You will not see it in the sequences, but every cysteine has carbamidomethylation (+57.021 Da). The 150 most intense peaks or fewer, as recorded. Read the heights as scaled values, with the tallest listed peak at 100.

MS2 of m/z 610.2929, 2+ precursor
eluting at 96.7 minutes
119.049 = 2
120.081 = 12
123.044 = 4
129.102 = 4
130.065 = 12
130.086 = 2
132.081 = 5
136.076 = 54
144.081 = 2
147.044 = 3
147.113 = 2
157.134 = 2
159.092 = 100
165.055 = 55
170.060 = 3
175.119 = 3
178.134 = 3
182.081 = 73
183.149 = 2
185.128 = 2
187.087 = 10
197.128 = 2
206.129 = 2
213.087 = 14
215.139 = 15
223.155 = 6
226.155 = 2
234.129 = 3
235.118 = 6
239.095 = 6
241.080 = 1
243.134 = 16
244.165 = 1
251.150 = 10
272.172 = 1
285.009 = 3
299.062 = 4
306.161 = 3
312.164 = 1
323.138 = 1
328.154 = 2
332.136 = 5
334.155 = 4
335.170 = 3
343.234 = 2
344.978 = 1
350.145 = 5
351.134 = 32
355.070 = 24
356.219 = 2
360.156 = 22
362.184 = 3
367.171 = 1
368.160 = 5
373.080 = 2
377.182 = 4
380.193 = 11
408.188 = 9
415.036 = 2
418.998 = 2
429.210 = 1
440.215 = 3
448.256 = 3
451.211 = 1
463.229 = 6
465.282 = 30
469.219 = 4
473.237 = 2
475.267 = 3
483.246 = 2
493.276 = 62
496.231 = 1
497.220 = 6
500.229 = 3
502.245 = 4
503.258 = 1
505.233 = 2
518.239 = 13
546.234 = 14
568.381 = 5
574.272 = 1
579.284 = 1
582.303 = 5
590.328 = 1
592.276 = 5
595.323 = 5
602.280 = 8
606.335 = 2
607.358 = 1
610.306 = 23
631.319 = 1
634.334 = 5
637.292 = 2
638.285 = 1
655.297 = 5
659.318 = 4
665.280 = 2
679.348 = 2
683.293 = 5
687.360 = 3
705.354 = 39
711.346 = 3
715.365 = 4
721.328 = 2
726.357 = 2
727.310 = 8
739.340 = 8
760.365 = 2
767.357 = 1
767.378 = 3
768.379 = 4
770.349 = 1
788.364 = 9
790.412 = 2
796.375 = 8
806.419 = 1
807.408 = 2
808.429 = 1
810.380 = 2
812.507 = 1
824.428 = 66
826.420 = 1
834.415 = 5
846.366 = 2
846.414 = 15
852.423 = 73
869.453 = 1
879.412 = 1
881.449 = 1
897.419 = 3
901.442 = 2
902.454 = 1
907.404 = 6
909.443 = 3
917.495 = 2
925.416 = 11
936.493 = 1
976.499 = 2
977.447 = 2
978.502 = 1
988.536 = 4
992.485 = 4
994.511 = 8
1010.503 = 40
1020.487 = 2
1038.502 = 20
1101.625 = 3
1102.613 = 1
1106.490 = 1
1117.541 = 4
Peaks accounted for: 182.081 = y1 +Y, 368.160 = y2 +W, 727.310 = y5 +PDF, 977.447 = y7 +IH, 1106.490 = y8 +E, 243.134 = b2 +LE, 356.219 = b3 +I, 493.276 = b4 +H, 590.328 = b5 +P, 705.354 = b6 +D, 852.423 = b7 +F, 1038.502 = b8 +W, 497.220 = y3-H2O, 475.267 = b4-H2O, 834.415 = b7-H2O, 1020.487 = b8-H2O, 215.139 = a2, 465.282 = a4, 824.428 = a7, 1010.503 = a8, 213.087 = internal PD, 223.155 = internal IH-CO, 235.118 = internal HP, 251.150 = internal IH, 306.161 = internal FW-CO, 334.155 = internal FW, 350.145 = internal HPD, 360.156 = internal PDF, 362.184 = internal EIH-H2O, 380.193 = internal EIH, 463.229 = internal IHPD, 546.234 = internal PDFW, 120.081 = immonium F, 136.076 = immonium Y, 159.092 = immonium W
Likeliest peptide: LEIHPDFWY
Confidence in the match: secure
Could also be: none in contention
Calculated monoisotopic mass: 1218.5710 Da
Precursor mass error: +0.2 ppm
Matched intensity: 60%
Bond coverage: 8 of 8
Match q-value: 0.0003
From protein: Peptidase S1 domain-containing protein (g.13647, A0A1B6EV87)
Protein positions: 112-120
Precursor neutral mass: 1218.571 Da
Peptide ends: one end was not made by the enzyme

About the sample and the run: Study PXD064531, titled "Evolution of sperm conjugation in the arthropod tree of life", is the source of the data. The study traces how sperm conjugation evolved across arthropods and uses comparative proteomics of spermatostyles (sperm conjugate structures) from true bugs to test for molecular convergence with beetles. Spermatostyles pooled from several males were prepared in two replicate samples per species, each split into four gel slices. Proteins were proteolysed with trypsin. These spectra were measured on Orbitrap Fusion Lumos.